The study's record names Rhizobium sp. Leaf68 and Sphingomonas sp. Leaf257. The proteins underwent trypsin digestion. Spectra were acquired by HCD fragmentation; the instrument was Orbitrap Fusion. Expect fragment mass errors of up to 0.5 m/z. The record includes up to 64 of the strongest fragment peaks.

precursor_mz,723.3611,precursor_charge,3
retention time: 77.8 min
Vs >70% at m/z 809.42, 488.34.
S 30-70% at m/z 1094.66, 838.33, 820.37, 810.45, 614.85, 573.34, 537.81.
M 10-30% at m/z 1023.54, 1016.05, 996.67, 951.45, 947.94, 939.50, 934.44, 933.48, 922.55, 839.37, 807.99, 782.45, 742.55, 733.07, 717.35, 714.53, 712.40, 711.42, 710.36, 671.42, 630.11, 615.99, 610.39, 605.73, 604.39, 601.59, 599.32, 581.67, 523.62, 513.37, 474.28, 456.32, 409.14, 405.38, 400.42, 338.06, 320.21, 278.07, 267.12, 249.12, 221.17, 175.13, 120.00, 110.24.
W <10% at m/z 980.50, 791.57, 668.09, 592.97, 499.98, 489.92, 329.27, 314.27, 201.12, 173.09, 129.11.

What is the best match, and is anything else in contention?
HEAAWDQHVATLPIGGFYR, confident, 99%

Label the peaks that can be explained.
488.34	b8++
809.42	y7+
614.85	b11-H2O++
537.81	b9++
838.33	b7+
1094.66	y10+
573.34	b10++
810.45	y7+ isotope
820.37	b7-H2O+
267.12	b2+
710.36	b6+
1023.54	y9+
249.12	b2-H2O+
712.40	y6+
839.37	b7+ isotope
599.32	y5+
922.55	y8+
951.45	y17++
717.35	precursor-H2O+++
175.13	y1+
320.21	y2-H2O+ or b3-H2O+
120.00	F immonium
405.38	y7++
1016.05	y18++
338.06	b3+ or y2+
409.14	b4+

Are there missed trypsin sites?
There are none.